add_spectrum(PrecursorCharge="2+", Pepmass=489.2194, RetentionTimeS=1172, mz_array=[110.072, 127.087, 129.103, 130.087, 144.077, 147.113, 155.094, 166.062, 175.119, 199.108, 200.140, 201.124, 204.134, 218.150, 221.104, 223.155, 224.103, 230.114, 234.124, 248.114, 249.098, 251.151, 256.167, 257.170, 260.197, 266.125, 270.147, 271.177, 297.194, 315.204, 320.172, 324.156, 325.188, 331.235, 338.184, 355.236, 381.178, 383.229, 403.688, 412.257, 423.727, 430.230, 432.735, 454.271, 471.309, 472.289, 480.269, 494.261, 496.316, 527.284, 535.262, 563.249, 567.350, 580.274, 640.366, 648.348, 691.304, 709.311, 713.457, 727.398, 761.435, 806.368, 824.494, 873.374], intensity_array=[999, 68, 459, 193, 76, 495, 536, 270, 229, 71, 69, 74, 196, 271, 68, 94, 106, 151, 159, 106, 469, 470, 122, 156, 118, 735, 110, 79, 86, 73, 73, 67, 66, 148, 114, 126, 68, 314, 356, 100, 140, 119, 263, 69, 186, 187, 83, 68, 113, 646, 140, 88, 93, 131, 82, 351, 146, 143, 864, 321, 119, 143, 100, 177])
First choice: NGPEQW[Dioxidation]SK (40%) or other (60%)
Measured neutral mass: 976.424 Da
Annotation:
129.103: y1-H2O
130.087: y1-NH3
144.077: a2
147.113: y1
403.688: y6²⁺
563.249: y4-NH3
580.274: y4
691.304: y5-H2O
709.311: y5
806.368: y6

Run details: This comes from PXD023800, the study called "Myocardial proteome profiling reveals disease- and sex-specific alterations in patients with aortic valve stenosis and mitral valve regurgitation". The material is from Homo sapiens. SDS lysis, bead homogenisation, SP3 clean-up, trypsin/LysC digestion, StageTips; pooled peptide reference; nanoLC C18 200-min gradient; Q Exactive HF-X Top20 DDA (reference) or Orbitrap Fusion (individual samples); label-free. Experimental condition: run type: pooled QC; method: Q Exactive HF-X, label-free data-dependent acquisition, unfractionated. Digestion of the proteins employed trypsin. The data were collected using HCD fragmentation.